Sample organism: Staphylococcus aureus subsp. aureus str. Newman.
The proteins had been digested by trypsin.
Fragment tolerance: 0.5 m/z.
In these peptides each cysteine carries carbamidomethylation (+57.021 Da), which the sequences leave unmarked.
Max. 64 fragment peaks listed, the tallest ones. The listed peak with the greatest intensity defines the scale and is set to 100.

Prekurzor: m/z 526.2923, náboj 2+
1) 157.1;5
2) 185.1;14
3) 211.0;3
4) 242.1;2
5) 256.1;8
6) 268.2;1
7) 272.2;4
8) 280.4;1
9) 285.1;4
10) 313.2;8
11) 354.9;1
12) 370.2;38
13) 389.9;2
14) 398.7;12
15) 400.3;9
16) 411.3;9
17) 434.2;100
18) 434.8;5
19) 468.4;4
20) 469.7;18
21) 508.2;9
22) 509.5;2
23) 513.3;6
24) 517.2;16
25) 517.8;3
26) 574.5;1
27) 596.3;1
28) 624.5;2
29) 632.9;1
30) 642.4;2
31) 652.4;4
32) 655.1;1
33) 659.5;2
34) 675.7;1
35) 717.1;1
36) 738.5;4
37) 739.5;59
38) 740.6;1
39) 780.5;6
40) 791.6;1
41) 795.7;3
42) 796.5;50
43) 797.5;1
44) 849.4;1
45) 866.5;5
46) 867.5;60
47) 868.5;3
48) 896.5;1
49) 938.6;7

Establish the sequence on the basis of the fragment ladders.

Precursor: m/z 526.2923; charge: 2+; neutral mass: 1050.570 Da.

y series, reading in from the C-terminus, initial value water plus a proton (19.018):
y2 272.2: +253.2 = perhaps P + R (order unknown)
y3 400.3: +128.1 = K/Q
y4 513.3: +113.0 = L/I
y6 739.5: +226.2 = perhaps E + P, or L/I + L/I (order unknown)
y7 796.5: +57.0 = G
y8 867.5: +71.0 = A
y9 938.6: +71.1 = A
How far from the last y ion to MH+? 113.0 = L/I

Take a proton (1.007) as the start and read the b series from the N-terminus:
b ion 256.1: +255.1 = perhaps R + V (order unknown)
b ion 313.2: +57.1 = G
b ion 652.4: +339.2 = an unassigned stretch
b ion 780.5: +128.1 = K/Q
MH+ - H2O - last b ion: 253.1 = perhaps P + R (order unknown)

The steps fix LAAG(226.2 Da)L(K/Q)(253.2 Da), where a mass stands for residues that they leave open. L stands for leucine or isoleucine, which have the same mass.

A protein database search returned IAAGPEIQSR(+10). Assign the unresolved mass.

- PE: calculated 226.095, observed 226.2
- SR(+10): calculated 253.141, observed 253.2
Calculated mass 1050.570 Da; observed 1050.570 Da.

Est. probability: 99%
Matched peaks: 434.2 = y8++, 867.5 = y8, 739.5 = y6, 796.5 = y7, 370.2 = y6++, 469.7 = y9++, 517.2 = prec-H2O++, 185.1 = y1 or b2, 398.7 = y7++, 400.3 = y3, 313.2 = b4, 256.1 = b3, 938.6 = y9, 780.5 = b8, 513.3 = y4, 157.1 = a2, 652.4 = b7, 285.1 = a4, 272.2 = y2, 868.5 = y8 isotope, 797.5 = y7 isotope, 740.6 = y6 isotope